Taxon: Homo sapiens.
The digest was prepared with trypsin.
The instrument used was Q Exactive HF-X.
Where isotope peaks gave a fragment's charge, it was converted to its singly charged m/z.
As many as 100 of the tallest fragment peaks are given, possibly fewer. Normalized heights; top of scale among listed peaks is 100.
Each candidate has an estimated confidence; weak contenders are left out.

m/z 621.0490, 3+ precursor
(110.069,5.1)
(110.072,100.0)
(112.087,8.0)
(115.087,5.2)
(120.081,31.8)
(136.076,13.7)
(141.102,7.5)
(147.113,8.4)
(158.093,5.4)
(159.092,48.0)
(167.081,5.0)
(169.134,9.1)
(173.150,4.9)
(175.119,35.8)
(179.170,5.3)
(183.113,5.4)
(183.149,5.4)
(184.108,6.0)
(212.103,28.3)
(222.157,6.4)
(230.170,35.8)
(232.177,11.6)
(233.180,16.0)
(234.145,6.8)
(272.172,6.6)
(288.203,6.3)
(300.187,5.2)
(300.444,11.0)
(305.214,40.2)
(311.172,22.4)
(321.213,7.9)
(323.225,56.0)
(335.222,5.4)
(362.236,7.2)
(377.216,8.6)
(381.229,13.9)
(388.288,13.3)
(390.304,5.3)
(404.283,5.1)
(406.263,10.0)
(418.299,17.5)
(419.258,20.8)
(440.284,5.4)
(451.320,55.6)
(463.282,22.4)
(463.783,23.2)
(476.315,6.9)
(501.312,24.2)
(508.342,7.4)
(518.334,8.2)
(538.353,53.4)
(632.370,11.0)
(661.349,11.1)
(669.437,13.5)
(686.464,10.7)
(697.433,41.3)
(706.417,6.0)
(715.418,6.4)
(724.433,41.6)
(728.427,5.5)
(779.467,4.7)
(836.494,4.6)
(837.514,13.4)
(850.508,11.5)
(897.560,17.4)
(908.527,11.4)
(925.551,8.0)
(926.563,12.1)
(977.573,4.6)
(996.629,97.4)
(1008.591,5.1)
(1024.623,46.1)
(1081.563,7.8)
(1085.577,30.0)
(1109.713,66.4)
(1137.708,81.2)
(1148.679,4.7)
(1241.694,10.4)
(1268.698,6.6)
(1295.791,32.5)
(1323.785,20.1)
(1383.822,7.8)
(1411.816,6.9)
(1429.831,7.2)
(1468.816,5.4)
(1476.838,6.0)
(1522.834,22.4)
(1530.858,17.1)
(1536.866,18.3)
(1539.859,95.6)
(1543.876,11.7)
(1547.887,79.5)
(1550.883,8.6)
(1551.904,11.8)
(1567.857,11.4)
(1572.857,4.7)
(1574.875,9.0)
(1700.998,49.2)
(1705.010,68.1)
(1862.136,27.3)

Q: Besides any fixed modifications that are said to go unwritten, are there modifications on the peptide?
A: Reportable modification: yes; a TMTpro tag on the N-terminus and a TMTpro tag on K11.

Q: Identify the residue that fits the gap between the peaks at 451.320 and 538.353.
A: The spacing comes out at 87.033. That corresponds to serine (S), residue mass 87.032.

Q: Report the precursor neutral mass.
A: From (m/z − 1.00728) × 3 we get 1860.125 Da.

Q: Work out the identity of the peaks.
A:
y1: 451.320
y2: 538.353
y3: 724.433
y4: 837.514
y4²⁺: 419.258
b1: 362.236
b2: 518.334
b5²⁺: 406.263
b6: 925.551
b6²⁺: 463.282
b7: 1024.623
b8: 1137.708
b9: 1323.785
y3-H2O: 706.417
b2-NH3: 501.312
b4-NH3: 697.433
b6-NH3: 908.527
a6: 897.560
a7: 996.629
a8: 1109.713
a9: 1295.791
internal-VPN: 311.172
immonium R-NH3: 112.087
immonium W: 159.092
cleaved tag: 305.214
b6²⁺ isotope: 463.783

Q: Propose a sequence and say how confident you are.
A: [TMTpro]-GRPVPNVLWSK[TMTpro], confident